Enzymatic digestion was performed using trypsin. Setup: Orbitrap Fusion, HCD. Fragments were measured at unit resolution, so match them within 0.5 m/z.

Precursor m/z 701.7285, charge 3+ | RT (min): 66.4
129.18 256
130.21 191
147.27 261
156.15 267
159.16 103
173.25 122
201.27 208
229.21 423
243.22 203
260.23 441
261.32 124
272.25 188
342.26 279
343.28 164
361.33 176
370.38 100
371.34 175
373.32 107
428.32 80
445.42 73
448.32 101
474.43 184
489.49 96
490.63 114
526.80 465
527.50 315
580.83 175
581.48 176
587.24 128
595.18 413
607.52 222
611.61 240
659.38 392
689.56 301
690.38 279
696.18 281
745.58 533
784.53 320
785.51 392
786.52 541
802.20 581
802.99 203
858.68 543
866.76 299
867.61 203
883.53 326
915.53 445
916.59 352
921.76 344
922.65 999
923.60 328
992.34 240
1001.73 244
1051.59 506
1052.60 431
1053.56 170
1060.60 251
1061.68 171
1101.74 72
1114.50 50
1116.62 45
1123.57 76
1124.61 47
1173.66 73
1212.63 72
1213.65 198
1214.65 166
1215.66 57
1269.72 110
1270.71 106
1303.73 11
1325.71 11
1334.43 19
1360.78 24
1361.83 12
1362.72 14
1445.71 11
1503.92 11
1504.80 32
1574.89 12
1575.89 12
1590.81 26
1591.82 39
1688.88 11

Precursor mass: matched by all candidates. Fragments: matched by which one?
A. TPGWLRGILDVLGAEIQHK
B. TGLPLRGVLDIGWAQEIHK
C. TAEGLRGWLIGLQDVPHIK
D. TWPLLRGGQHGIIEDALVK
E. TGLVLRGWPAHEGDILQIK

E fits best. The number of matched b and y ions is 5 for A, 7 for B, 7 for C, 4 for D and 22 for E.

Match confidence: 99%
Peak labels: 129.18: y1-H2O, 147.27: y1, 159.16: imm. W, 243.22: y2-NH3, 260.23: y2, 272.25: b3, 371.34: b4, 490.63: b9^2, 526.80: y9^2 or b10^2, 595.18: b11^2, 611.61: y16^3, 659.38: b12^2, 745.58: b14^2, 786.52: y7, 802.20: b15^2, 858.68: b16^2, 883.53: b8, 915.53: y8, 922.65: b17^2, 1001.73: y18^2, 1051.59: b10, 1123.57: y10, 1124.61: y10 M+1